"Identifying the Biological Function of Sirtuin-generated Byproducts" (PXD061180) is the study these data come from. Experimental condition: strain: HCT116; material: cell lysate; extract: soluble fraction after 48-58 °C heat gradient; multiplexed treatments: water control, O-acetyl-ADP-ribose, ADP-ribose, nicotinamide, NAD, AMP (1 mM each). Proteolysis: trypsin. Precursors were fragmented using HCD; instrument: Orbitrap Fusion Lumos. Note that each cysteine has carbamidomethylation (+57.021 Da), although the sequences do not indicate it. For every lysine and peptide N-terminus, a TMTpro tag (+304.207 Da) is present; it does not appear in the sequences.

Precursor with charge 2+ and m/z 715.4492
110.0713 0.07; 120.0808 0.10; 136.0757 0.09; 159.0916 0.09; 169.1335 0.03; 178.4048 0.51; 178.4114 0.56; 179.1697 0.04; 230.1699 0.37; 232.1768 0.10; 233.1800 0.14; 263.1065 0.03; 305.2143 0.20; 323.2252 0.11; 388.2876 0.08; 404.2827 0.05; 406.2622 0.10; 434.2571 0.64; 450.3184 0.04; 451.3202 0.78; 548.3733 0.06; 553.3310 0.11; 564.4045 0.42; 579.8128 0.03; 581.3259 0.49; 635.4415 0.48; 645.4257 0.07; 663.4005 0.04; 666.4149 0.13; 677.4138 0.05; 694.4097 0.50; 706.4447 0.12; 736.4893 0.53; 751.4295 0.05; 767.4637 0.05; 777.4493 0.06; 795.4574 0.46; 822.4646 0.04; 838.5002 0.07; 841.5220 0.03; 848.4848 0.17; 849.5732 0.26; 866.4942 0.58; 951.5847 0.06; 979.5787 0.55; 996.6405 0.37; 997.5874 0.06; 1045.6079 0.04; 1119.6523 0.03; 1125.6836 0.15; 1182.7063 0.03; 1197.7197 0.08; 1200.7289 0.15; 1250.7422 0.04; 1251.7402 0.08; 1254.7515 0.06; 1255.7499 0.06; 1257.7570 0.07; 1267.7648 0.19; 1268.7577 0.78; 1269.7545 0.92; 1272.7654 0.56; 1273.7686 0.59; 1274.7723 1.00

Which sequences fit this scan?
{"EFLTALK": "very high, 99%"}

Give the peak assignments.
{"451.3202": "y1", "564.4045": "y2", "635.4415": "y3", "736.4893": "y4", "849.5732": "y5", "996.6405": "y6", "434.2571": "b1", "581.3259": "b2", "694.4097": "b3", "795.4574": "b4", "866.4942": "b5", "979.5787": "b6", "777.4493": "b4-H2O", "848.4848": "b5-H2O", "406.2622": "a1", "553.3310": "a2", "666.4149": "a3", "767.4637": "a4", "838.5002": "a5", "951.5847": "a6", "706.4447": "p-H2O^2", "120.0808": "imm(F)", "305.2143": "cleaved tag"}

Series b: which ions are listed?
b1, b2, b3, b4, b5 and b6.

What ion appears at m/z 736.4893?
The peak at m/z 736.4893 is y4: the last 4 residues (TALK), charge 1+.

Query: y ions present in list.
y1, y2, y3, y4, y5 and y6.

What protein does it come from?
DNA-directed RNA polymerase III subunit RPC9 (CRCP, O75575), residues 68 to 74.